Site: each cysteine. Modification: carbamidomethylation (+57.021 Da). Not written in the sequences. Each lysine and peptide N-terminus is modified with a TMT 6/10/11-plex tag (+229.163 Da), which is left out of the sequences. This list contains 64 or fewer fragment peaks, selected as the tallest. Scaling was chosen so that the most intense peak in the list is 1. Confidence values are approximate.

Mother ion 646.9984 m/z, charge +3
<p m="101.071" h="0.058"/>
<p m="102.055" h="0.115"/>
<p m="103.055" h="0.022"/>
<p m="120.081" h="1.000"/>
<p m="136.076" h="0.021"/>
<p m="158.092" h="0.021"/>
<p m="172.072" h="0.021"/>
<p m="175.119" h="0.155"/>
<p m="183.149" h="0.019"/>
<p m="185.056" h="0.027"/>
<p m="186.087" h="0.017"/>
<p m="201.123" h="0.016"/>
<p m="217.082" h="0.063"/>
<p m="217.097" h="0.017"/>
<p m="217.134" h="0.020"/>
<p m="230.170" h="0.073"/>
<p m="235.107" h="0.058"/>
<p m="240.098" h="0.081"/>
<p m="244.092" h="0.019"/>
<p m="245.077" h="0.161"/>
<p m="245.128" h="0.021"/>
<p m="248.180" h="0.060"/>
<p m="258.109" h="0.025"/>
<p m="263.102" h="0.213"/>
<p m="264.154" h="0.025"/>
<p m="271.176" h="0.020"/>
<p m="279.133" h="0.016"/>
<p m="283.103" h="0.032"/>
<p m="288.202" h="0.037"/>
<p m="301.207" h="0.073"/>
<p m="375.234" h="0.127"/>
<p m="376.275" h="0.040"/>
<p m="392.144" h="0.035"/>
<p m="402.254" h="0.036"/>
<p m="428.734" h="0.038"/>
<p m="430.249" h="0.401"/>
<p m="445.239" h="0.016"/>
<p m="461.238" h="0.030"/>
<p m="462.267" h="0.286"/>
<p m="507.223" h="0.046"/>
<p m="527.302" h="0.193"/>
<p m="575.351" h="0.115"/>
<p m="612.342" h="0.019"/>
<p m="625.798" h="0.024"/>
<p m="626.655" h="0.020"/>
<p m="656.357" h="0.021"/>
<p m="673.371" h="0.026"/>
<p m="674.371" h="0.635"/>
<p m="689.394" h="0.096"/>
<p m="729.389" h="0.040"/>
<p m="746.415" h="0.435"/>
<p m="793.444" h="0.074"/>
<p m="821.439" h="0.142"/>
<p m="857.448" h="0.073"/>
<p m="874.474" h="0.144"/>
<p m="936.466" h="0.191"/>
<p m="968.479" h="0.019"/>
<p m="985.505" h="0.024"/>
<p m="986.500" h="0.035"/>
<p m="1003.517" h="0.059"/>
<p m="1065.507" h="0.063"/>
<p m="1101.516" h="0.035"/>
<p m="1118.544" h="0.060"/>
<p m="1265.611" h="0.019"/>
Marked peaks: [(120.081, "F immonium"), (674.371, "b4"), (746.415, "y7"), (430.249, "b2"), (462.267, "y4"), (263.102, "int. FD"), (527.302, "b3"), (936.466, "b6"), (245.077, "int. DE"), (175.119, "y1"), (874.474, "y8"), (821.439, "b5"), (375.234, "y3"), (102.055, "E immonium"), (575.351, "y5"), (689.394, "y6"), (240.098, "int. EQ-H2O"), (793.444, "a5"), (857.448, "y8-NH3"), (301.207, "b1"), (230.170, "intact tag"), (1065.507, "b7"), (217.082, "int. DE-CO"), (1118.544, "y10"), (1003.517, "y9"), (235.107, "int. FD-CO"), (101.071, "Q immonium"), (507.223, "int. PFFD"), (729.389, "y7-NH3"), (428.734, "y8-H2O 2+"), (288.202, "y2"), (402.254, "a2"), (1101.516, "y10-NH3"), (392.144, "int. FDE"), (258.109, "int. EQ"), (985.505, "y9-H2O"), (245.128, "int. PF"), (172.072, "int. GN"), (656.357, "b4-H2O"), (158.092, "y1-NH3"), (271.176, "y2-NH3"), (217.134, "int. PF-CO"), (1265.611, "y11"), (186.087, "int. QG"), (445.239, "y4-NH3"), (201.123, "int. LS")]
Leading candidate: AEPFFDEQGNLSSIR [secure]
Modifications: only the fixed ones
Chemical formula: C83[13C]4H132N21[15N]O28
Explained intensity: 92%
Cleavages seen: 14 of 14

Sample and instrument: The sample comes from Oceanidesulfovibrio marinus. Recorded for this sample: run type: fraction series; strain: CS1; material: cells. The protein sample was treated with trypsin for digestion. How were the spectra acquired? On Q Exactive Plus, using HCD.